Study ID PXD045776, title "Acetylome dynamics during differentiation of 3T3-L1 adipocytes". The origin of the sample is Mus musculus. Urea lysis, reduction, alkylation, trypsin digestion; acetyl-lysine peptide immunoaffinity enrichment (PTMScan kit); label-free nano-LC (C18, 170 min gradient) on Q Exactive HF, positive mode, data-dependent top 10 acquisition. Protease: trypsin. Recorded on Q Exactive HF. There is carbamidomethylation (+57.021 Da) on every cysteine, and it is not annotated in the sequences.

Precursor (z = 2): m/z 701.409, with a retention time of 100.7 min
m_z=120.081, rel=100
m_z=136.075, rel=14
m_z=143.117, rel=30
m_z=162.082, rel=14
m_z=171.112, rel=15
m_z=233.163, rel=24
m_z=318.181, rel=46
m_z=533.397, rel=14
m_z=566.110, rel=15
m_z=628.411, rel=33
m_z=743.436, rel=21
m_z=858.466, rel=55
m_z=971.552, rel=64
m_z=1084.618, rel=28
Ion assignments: y5 = 628.411; y6 = 743.436; y7 = 858.466; y8 = 971.552; y9 = 1084.618; b2 = 171.112; b3 = 318.181; a2 = 143.117; immonium F = 120.081
Best hit: GLFIIDDK(ac)GILR (99%)
Formula: C65H108N16O18
Theoretical neutral mass: 1400.8028 Da
Share of listed intensity explained: 83%
Protein's organism: Mus musculus
Observed mass: 1400.803 Da